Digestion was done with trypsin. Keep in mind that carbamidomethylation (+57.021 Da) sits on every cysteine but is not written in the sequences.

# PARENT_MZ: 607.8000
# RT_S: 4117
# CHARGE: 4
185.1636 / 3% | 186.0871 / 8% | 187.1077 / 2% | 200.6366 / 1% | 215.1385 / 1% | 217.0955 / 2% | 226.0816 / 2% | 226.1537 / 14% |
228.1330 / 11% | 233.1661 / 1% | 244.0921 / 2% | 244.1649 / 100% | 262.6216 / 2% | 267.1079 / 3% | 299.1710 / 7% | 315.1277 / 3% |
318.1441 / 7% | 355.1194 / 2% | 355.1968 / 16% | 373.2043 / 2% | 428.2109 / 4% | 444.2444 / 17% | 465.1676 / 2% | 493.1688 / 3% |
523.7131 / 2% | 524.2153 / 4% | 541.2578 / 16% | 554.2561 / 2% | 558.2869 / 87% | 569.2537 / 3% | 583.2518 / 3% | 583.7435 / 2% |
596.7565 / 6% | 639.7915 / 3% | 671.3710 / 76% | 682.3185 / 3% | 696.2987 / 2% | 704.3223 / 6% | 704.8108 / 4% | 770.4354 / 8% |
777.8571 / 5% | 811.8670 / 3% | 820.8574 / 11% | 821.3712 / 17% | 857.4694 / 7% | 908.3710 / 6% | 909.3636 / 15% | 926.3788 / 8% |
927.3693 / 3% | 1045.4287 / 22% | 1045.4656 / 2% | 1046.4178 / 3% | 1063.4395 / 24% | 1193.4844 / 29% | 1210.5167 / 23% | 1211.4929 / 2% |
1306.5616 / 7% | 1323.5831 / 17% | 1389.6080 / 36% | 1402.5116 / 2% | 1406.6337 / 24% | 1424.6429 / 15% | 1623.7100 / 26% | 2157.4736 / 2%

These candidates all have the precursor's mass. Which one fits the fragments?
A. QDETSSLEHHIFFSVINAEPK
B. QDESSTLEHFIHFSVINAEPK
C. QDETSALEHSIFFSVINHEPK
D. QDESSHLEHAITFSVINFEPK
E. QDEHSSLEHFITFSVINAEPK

Choose E, QDEHSSLEHFITFSVINAEPK. Number of matched b and y ions: 10 for A, 10 for B, 5 for C, 6 for D and 14 for E.

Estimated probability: 0.99
Fragment ions:
ion	m/z
int(NA)	186.0871
y3^2	187.1077
int(IT)	215.1385
b2-H2O	226.0816
y2-H2O	226.1537
int(IN)	228.1330
b2	244.0921
y2	244.1649
int(EH)	267.1079
int(INA)	299.1710
int(NAE)	315.1277
b3-H2O	355.1194
y3-H2O	355.1968
y3	373.2043
int(INAE)	428.2109
y4	444.2444
b4-NH3	493.1688
b9-NH3^2	523.7131
y5-NH3	541.2578
y5	558.2869
b10-H2O^2	596.7565
y6	671.3710
y7	770.4354
y8	857.4694
b8-H2O	908.3710
b8-NH3	909.3636
b8	926.3788
b9-H2O	1045.4287
b9-NH3	1046.4178
b9	1063.4395
b10-NH3	1193.4844
b10	1210.5167
b11-NH3	1306.5616
b11	1323.5831
b12-H2O	1406.6337
b12	1424.6429